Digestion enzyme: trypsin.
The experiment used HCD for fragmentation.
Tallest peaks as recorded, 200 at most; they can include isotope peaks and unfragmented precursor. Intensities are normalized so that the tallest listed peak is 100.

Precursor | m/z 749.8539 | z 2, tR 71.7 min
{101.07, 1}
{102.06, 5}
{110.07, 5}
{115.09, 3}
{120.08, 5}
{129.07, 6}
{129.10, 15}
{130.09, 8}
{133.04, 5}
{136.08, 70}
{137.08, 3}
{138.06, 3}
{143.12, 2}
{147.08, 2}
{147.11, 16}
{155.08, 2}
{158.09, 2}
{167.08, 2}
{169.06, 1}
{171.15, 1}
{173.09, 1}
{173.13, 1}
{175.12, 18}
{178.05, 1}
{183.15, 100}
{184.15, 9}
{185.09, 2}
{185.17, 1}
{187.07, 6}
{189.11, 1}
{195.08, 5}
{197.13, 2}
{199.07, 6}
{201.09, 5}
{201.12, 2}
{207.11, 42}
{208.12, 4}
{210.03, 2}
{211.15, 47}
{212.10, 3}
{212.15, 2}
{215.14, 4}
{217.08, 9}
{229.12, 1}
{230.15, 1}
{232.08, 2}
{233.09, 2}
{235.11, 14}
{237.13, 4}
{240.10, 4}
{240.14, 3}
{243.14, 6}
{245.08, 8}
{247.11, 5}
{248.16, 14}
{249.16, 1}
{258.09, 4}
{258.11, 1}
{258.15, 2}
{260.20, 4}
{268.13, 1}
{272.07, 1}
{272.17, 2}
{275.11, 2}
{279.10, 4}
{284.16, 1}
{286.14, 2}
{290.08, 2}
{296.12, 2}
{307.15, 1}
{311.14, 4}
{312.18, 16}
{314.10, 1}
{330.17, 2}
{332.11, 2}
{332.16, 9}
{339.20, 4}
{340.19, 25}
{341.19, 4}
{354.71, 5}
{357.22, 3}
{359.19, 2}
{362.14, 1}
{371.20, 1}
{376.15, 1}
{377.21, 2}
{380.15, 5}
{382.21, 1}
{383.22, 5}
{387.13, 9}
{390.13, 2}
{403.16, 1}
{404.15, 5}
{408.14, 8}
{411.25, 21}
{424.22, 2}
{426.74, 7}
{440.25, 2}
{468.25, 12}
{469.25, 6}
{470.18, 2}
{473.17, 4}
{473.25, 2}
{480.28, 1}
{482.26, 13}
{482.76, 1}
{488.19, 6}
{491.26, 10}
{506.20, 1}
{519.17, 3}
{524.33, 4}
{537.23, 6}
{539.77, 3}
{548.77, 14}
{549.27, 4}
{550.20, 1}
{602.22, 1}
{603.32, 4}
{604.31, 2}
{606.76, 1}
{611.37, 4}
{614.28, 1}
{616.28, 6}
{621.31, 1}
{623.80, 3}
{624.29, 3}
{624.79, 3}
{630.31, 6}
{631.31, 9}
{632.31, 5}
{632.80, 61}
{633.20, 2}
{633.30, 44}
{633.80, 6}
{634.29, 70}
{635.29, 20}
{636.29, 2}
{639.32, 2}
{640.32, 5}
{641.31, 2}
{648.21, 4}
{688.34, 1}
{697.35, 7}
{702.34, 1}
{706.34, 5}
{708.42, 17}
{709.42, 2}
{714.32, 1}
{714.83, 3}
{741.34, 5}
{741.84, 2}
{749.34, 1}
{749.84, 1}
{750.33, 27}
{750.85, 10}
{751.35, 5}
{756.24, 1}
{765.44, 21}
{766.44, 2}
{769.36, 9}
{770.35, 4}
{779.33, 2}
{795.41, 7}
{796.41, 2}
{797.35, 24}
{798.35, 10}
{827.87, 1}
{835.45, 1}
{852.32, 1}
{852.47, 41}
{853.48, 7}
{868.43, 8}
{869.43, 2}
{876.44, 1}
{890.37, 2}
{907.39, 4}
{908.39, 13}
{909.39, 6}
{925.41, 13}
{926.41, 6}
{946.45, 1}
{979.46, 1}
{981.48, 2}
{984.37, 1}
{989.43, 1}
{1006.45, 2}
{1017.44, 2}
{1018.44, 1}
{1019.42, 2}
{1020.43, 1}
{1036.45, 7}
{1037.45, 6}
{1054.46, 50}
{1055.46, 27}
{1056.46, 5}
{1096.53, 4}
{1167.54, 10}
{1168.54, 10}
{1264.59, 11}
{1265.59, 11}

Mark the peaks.
147.11: y1+ +K, 248.16: y2+ +T, 377.21: y3+ +Q(+0.98), 537.23: y4+ +C(+57.02), 634.29: y5+ +P, 797.35: y6+ +Y, 925.41: y7+ +Q, 1054.46: y8+ +E, 1167.54: y9+ +I, 1264.59: y10+ +P, 632.80: y10++, 235.11: b2+ +AY, 332.16: b3+ +P, 129.10: y1-H2O+, 130.09: y1-NH3+, 230.15: y2-H2O+, 359.19: y3-H2O+, 616.28: y5-H2O+, 908.39: y7-NH3+, 1036.45: y8-H2O+, 623.80: y10-H2O++, 624.29: y10-NH3++, 207.11: a2+, 741.34: parent-NH3++, 183.15: internal-PI-CO, 211.15: internal-PI, 215.14: internal-IE-CO, 243.14: internal-IE, 258.09: internal-PC(+57.02), 290.08: internal-C(+57.02)Q(+0.98), 340.19: internal-PIE, 371.20: internal-IEQ, 387.13: internal-PC(+57.02)Q(+0.98), 468.25: internal-PIEQ, 488.19: internal-PC(+57.02)Q(+0.98)T, 550.20: internal-YPC(+57.02)Q(+0.98), 631.31: internal-PIEQY, 101.07: imm. Q, 102.06: imm. E, 133.04: imm. C(cam), 136.08: imm. Y, 137.08: imm. Y 13C, 184.15: internal-PI-CO 13C, 208.12: a2+ 13C, 212.15: internal-PI 13C, 249.16: y2+ 13C, 341.19: internal-PIE 13C, 469.25: internal-PIEQ 13C, 632.31: internal-PIEQY 13C, 633.30: y10++ 13C, 633.80: y10++ 13C2, 635.29: y5+ 13C, 636.29: y5+ 13C2, 741.84: parent-NH3++ 13C, 798.35: y6+ 13C, 909.39: y7-NH3+ 13C, 926.41: y7+ 13C, 1037.45: y8-H2O+ 13C, 1055.46: y8+ 13C, 1056.46: y8+ 13C2, 1168.54: y9+ 13C, 1265.59: y10+ 13C

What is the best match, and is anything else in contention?
AYPIEQYPC(+57.02)Q(+0.98)TK
Reliability: 99%

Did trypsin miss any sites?
No missed sites.

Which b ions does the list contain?
b2 and b3.

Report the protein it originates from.
Urocanate hydratase (UROC1, Q96N76), residues 87 to 98.